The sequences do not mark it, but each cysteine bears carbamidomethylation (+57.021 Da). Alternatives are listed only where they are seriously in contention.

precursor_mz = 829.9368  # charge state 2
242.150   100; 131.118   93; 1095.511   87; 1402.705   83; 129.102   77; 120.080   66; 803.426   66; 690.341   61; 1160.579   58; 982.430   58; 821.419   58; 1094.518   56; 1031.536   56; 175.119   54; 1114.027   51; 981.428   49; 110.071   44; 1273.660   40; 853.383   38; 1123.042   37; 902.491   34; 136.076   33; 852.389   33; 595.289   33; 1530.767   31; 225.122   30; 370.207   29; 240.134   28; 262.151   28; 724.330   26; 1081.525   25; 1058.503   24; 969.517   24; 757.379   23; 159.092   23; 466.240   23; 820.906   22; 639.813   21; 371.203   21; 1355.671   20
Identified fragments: 175.119 [y(1) +R], 262.151 [y(2) +S], 690.341 [y(6)], 803.426 [y(7) +L], 902.491 [y(8) +V], 1031.536 [y(9) +E], 1160.579 [y(10) +E], 1273.660 [y(11) +L], 1402.705 [y(12) +E], 1530.767 [y(13) +Q], 757.379 [b(6)], 969.517 [b(8) +VL], 240.134 [b(2)-NH3], 821.419 [p-NH3++]
ID: KQELEEVLGELESR
Conf.: near certain
Could also be: nothing close
Theoretical neutral mass: 1657.8523 Da | Intensity explained: 37% | Bonds covered: 10 of 13 | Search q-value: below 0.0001 | Measured neutral mass: 1657.859 Da
Likely also present: LQQLFNHTM(ox)FILEQEEYQR/3 at m/z 828.40, with 242.150 [b(2)], 370.207 [b(3)], 466.240 [y(3)], 724.330 [y(5)], 852.389 [y(6)], 981.428 [y(7)]

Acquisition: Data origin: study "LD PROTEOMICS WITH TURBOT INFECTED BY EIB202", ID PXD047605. The specimen is from Scophthalmus maximus. Sample conditions: material: liver lipid droplets; time: 48 hours post-injection; treatment: PBS injection (control). Proteins were subjected to digestion with trypsin. Setup: Q Exactive HF, HCD.